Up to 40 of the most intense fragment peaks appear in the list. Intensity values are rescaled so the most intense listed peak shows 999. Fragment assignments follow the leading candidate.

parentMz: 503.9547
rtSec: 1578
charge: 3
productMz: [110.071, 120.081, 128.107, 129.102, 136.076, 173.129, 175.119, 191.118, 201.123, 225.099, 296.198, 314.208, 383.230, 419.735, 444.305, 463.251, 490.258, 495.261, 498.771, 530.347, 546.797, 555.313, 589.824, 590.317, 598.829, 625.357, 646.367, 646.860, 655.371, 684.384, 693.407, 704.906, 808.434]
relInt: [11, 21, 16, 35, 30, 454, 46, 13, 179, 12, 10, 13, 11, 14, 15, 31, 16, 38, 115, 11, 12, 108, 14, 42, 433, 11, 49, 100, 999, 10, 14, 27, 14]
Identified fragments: 110.07 immonium H | 173.13 a2 | 175.12 y1 | 201.12 b2 | 225.10 SH internal | 296.20 b3-H2O | 314.21 b3 | 383.23 b4-H2O | 419.74 y6++ | 444.31 y3 | 463.25 y7++ | 490.26 y8-NH3++ | 498.77 y8++ | 546.80 y9-NH3++ | 555.31 y9++ | 589.82 y10-H2O++ | 590.32 y10-NH3++ | 598.83 y10++ | 646.37 y11-H2O++ | 646.86 y11-NH3++ | 655.37 y11++ | 684.38 y5-NH3 | 704.91 y12++
Suggested sequence: TVLSIASHQERLR
Match confidence: high
Bond coverage: 9 of 12

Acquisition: The sample: run type: standard. Acquired with HCD fragmentation. Sample: chemically synthesised peptides.